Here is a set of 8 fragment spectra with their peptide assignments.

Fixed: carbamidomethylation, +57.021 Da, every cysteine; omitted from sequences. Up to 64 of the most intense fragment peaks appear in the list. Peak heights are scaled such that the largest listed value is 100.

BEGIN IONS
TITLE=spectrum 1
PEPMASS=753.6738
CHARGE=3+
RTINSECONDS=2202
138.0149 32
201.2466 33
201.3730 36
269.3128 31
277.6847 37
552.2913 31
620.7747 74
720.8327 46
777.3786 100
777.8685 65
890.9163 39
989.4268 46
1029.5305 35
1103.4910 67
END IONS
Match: SDM(ox)ENIISIHNANNEEAWR
Assignment confidence: 0.90
Modifications: oxidation on M3
Error: -1.2 ppm
Bond coverage: 5 of 18
Peak assignments: y10 2+ at 620.7747, y12 2+ at 720.8327, y13 2+ at 777.3786, y8 at 989.4268, y9 at 1103.4910

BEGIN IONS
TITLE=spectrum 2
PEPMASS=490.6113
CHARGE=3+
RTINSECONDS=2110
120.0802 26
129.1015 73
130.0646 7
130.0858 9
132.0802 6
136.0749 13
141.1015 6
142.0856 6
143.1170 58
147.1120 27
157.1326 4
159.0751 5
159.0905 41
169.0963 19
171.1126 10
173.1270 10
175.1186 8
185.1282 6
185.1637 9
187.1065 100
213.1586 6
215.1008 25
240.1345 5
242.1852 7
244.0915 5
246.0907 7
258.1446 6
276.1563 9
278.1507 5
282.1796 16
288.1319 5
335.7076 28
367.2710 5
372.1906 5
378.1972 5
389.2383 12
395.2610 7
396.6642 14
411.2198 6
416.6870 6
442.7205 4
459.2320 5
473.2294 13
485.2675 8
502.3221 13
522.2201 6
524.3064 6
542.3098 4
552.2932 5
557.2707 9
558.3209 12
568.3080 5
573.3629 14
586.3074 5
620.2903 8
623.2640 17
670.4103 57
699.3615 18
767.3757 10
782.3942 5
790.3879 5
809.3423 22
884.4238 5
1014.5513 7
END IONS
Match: DVLKNETPAILEK
Assignment confidence: 0.99
Modifications: none
Error: -1.1 ppm
Bond coverage: 9 of 12
Peak assignments: y1-H2O at 129.1015, y1-NH3 at 130.0858, y1 at 147.1120, a2 at 187.1065, b2 at 215.1008, y2-H2O at 258.1446, y2 at 276.1563, int(PAI) at 282.1796, y6 2+ at 335.7076, y3 at 389.2383, int(PAIL) at 395.2610, int(LKNE) at 485.2675, y4 at 502.3221, int(PAILE) at 524.3064, y5 at 573.3629, y6 at 670.4103, b6 at 699.3615, b7-H2O at 782.3942, y9 at 1014.5513

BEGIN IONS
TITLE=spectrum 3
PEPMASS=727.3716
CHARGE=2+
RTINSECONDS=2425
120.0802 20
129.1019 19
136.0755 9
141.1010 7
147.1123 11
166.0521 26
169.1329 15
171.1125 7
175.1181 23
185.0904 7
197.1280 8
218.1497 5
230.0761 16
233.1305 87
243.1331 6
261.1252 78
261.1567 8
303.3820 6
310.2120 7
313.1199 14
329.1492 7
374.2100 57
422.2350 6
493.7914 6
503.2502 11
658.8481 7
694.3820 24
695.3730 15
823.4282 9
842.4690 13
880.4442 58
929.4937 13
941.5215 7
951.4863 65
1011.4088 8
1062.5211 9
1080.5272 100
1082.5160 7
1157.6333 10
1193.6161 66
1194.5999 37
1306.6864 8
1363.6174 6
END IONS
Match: M(ox)LLEAGEGSYLVR
Assignment confidence: 0.99
Modifications: oxidation on M1
Error: +0.3 ppm
Bond coverage: 8 of 12
Peak assignments: Imm-Y at 136.0755, y1 at 175.1181, b2-CH4SO at 197.1280, a2 at 233.1305, int(LE) at 243.1331, b2 at 261.1252, b3-CH4SO at 310.2120, b3 at 374.2100, b4 at 503.2502, y6 at 694.3820, prec-CH4SO 2+ at 695.3730, y7 at 823.4282, y8 at 880.4442, y9 at 951.4863, y10-H2O at 1062.5211, y10 at 1080.5272, y11 at 1193.6161, y12 at 1306.6864

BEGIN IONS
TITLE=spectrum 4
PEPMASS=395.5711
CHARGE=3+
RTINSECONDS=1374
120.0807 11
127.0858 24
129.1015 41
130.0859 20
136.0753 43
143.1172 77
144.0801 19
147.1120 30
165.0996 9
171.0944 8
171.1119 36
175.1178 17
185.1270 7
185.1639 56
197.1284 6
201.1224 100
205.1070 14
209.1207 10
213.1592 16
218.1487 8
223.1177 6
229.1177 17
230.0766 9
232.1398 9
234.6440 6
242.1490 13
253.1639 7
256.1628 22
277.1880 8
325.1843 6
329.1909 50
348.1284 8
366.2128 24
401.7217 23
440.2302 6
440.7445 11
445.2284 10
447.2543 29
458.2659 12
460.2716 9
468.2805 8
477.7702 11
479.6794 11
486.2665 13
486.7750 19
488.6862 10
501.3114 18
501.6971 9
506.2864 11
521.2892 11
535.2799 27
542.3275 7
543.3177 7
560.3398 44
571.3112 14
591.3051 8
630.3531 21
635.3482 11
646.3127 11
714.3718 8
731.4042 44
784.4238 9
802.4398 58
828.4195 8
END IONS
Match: VLGIATETRPK
Assignment confidence: 0.99
Modifications: none
Error: -0.8 ppm
Bond coverage: 8 of 10
Peak assignments: y1-H2O at 129.1015, y1-NH3 at 130.0859, y1 at 147.1120, a2 at 185.1639, b2 at 213.1592, int(GIA) at 242.1490, y7 2+ at 401.7217, y8 2+ at 458.2659, y9-H2O 2+ at 477.7702, y9 2+ at 486.7750, y4 at 501.3114, y10 2+ at 543.3177, y5 at 630.3531, y6-NH3 at 714.3718, y6 at 731.4042, y7-H2O at 784.4238, y7 at 802.4398

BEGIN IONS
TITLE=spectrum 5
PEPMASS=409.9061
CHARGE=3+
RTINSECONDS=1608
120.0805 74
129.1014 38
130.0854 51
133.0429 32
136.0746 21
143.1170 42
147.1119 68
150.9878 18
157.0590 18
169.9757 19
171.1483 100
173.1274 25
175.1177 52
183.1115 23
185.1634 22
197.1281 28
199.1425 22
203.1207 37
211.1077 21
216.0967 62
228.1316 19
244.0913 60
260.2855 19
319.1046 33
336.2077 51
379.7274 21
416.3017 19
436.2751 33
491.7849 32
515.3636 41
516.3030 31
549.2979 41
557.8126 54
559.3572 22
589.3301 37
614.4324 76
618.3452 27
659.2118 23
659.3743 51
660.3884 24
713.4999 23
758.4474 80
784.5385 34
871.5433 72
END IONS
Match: INEIVNRLEK
Assignment confidence: 0.99
Modifications: none
Error: -1.5 ppm
Bond coverage: 6 of 9
Peak assignments: y1-H2O at 129.1014, y1-NH3 at 130.0854, y1 at 147.1119, b2-NH3 at 211.1077, b2 at 228.1316, y6 2+ at 379.7274, y7 2+ at 436.2751, y8-H2O 2+ at 491.7849, y9-NH3 2+ at 549.2979, y9 2+ at 557.8126, y5 at 659.3743, y6 at 758.4474, y7 at 871.5433

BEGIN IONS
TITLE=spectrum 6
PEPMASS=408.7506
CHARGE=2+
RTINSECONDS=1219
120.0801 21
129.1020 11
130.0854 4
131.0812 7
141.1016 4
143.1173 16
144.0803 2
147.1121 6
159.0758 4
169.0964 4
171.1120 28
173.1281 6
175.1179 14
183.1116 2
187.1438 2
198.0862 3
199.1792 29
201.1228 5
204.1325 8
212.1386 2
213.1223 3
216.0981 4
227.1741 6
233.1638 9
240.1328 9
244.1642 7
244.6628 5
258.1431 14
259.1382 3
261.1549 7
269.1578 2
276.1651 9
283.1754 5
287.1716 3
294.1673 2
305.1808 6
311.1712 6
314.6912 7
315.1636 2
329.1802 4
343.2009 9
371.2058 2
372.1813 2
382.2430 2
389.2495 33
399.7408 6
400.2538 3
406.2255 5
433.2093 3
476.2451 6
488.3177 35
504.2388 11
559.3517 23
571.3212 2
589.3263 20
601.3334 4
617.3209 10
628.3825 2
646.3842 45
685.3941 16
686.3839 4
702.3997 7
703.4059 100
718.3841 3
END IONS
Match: LGSAVITR
Assignment confidence: 0.99
Modifications: none
Error: +0.2 ppm
Bond coverage: 7 of 7
Peak assignments: int(SA-CO) at 131.0812, a2 at 143.1173, int(SA) at 159.0758, b2 at 171.1120, y1 at 175.1179, int(GSA-H2O) at 198.0862, int(GSA) at 216.0981, b3-H2O at 240.1328, y4 2+ at 244.6628, b3 at 258.1431, y2-NH3 at 259.1382, y2 at 276.1651, b4-H2O at 311.1712, y6-H2O 2+ at 314.6912, int(GSAV) at 315.1636, b4 at 329.1802, y7-H2O 2+ at 343.2009, y3 at 389.2495, prec-H2O 2+ at 399.7408, y4 at 488.3177, y5 at 559.3517, y6 at 646.3842, y7-H2O at 685.3941, y7-NH3 at 686.3839, y7 at 703.4059

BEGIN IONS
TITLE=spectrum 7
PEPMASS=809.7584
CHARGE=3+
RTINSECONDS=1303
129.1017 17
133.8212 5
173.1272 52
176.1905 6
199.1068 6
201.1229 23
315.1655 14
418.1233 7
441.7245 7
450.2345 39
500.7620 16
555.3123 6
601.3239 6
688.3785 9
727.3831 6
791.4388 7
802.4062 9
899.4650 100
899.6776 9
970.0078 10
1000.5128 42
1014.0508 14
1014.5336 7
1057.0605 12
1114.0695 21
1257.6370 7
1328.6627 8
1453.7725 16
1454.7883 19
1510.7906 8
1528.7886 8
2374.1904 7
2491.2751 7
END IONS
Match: SINSSSQAAKPVGTVTPNSQAAGVR
Assignment confidence: 0.90
Modifications: none
Error: +0.8 ppm
Bond coverage: 11 of 24
Peak assignments: a2 at 173.1272, int(TP) at 199.1068, b2 at 201.1229, b3 at 315.1655, y9-NH3 2+ at 441.7245, y9 2+ at 450.2345, y10 2+ at 500.7620, int(PVGTVT) at 555.3123, y7 at 688.3785, y15 2+ at 727.3831, y16 2+ at 791.4388, y8 at 802.4062, y9 at 899.4650, y20 2+ at 970.0078, y10 at 1000.5128, y22 2+ at 1057.0605, y23 2+ at 1114.0695, y13 at 1257.6370, b14 at 1328.6627, y15 at 1453.7725, y15 isotope at 1454.7883, b16-H2O at 1510.7906, b16 at 1528.7886

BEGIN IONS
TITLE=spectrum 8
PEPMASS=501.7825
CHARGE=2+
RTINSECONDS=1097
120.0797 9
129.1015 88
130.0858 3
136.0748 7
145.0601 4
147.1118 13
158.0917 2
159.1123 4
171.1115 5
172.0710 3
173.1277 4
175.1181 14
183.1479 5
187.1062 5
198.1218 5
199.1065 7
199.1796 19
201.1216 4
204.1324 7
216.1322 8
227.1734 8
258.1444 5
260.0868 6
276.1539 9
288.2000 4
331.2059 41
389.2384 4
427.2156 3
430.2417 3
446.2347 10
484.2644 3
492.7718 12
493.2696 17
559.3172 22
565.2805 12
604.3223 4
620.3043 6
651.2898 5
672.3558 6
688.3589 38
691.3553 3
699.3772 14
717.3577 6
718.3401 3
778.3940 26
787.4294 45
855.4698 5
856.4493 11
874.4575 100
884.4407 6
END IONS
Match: KSVELDVGR
Assignment confidence: 0.99
Modifications: none
Error: -0.1 ppm
Bond coverage: 7 of 8
Peak assignments: y1-NH3 at 158.0917, int(SV-CO) at 159.1123, y1 at 175.1181, int(SV) at 187.1062, b2-H2O at 198.1218, b2-NH3 at 199.1065, b2 at 216.1322, y3 at 331.2059, b4-NH3 at 427.2156, y4 at 446.2347, prec-H2O 2+ at 492.7718, prec-NH3 2+ at 493.2696, y5 at 559.3172, b6 at 672.3558, y6 at 688.3589, y7 at 787.4294, y8-H2O at 856.4493, y8 at 874.4575

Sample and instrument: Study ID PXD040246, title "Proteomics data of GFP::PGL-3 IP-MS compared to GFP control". The analysed material came from Caenorhabditis elegans. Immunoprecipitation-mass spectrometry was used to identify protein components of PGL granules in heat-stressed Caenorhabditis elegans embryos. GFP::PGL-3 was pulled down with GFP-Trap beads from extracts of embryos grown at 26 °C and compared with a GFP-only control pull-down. Digestion protease: trypsin. These are HCD spectra acquired on Orbitrap Exploris 480.